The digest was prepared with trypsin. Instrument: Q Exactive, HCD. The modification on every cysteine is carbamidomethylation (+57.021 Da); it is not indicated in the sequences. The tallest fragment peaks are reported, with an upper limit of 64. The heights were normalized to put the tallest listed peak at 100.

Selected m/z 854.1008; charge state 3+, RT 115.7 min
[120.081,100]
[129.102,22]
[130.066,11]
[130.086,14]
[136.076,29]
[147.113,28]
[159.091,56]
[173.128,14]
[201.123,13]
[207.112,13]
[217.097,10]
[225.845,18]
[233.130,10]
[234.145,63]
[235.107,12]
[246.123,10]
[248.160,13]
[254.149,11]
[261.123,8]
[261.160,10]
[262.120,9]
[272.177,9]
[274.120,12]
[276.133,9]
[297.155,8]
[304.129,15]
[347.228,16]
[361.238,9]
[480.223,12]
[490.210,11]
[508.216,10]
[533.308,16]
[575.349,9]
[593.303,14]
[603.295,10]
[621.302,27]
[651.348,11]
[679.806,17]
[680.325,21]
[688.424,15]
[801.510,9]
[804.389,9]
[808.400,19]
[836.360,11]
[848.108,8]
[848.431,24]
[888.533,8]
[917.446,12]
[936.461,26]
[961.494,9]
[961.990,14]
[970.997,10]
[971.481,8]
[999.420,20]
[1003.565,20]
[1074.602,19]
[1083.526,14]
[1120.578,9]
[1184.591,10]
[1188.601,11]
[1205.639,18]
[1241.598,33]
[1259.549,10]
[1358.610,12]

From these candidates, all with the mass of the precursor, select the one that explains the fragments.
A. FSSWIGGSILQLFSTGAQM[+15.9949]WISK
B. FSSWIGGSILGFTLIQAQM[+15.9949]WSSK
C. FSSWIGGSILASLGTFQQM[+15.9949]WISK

Best fit: C
b and y ions matched in the spectrum: 9 for A, 5 for B and 11 for C.

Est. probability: 99%
Marked peaks:
120.081: F immonium
129.102: y1-H2O
130.086: y1-NH3
147.113: y1
159.091: W immonium
173.128: internal SI-CO
201.123: internal SI
207.112: a2
217.097: b2-H2O
234.145: y2
235.107: b2
246.123: internal SW-CO
274.120: internal SW
276.133: internal FQ
304.129: b3-H2O
347.228: y3
480.223: a4
490.210: b4-H2O
508.216: b4
533.308: y4
603.295: b5-H2O
621.302: b5
808.400: y6
848.431: precursor-NH3³⁺
917.446: b9-H2O
936.461: y7
961.494: y18-H2O²⁺
961.990: y18-NH3²⁺
1083.526: y8
1120.578: y9-CH4SO
1188.601: b12-H2O
1241.598: y10